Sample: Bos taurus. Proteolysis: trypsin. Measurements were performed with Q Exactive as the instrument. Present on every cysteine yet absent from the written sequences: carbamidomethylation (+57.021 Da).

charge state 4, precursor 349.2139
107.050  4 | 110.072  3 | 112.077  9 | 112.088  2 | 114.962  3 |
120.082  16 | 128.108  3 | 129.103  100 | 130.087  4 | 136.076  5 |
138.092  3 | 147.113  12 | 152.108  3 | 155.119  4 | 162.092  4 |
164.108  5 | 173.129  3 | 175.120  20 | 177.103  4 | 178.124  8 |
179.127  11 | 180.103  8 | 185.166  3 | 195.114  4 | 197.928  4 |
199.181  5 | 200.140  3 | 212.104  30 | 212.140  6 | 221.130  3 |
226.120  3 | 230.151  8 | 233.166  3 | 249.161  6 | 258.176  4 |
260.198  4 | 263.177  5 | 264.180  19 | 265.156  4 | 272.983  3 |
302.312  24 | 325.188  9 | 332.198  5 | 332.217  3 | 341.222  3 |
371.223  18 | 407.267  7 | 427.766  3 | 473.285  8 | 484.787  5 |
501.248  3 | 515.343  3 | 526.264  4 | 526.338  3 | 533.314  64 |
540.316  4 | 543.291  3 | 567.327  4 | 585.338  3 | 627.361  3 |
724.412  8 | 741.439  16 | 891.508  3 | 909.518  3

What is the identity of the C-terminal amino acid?
Residue: arginine (R).

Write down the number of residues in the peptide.
Number of residues: 12.

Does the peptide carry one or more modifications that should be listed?
No modifications to list.

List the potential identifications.
VTKPNIPEAIRR
How sure: 99%
Also possible: none in contention

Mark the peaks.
{"y1": 175.120, "y4": 515.343, "y4++": 258.176, "y6": 741.439, "y6++": 371.223, "y7++": 427.766, "y8++": 484.787, "y9++": 533.314, "b5": 540.316, "y5-NH3": 627.361, "y6-NH3": 724.412, "a2": 173.129, "internal-PNI": 325.188, "internal-PEAIR": 567.327, "imm. R-NH3": 112.088}